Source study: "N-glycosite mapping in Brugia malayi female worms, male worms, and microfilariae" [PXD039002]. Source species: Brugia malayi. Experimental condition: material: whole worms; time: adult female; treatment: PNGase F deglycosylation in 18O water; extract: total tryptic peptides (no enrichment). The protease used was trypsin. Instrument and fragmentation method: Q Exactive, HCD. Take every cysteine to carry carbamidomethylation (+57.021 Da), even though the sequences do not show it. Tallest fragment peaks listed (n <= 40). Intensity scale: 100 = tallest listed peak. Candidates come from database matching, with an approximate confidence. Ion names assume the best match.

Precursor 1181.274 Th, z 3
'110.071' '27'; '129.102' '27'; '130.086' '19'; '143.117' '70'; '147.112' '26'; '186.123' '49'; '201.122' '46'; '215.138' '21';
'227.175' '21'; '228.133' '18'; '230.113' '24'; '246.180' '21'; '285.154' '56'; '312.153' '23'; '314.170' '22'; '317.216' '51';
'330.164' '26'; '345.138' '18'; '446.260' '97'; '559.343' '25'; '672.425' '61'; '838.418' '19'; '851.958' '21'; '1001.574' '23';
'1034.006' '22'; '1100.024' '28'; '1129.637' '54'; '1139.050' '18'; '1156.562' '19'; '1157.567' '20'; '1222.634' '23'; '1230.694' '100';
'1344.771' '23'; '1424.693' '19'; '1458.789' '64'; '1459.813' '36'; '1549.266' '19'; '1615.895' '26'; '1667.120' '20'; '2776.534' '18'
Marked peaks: 147.112: y1 +K; 246.180: y2 +V; 317.216: y3 +A; 446.260: y4 +E; 559.343: y5 +I; 672.425: y6 +L; 1001.574: y9 +DTI; 1129.637: y10 +Q; 1230.694: y11 +T; 1458.789: y13 +DI; 285.154: b3 +GLN; 1222.634: b12; 1424.693: b14 +SD; 1100.024: b22^2; 1156.562: b23^2 +I; 129.102: y1-H2O; 130.086: y1-NH3; 143.117: a2; 201.122: int(LS); 215.138: int(TL); 227.175: int(LL); 228.133: int(LN); 230.113: int(TQ); 312.153: int(DIT-H2O); 314.170: int(IEA); 330.164: int(DIT); 345.138: int(TQD); 110.071: immonium H
Top hit: GLNVESGTHTLLSDLSSESGVDITQDTILIEAVK (0.90)
Modifications: none; Calculated mass: 3540.8047 Da; Explained intensity: 78%; Order not fixed by the main ion series: G1-N3, V4-L12, S13-D14, L15-V21, D26-I28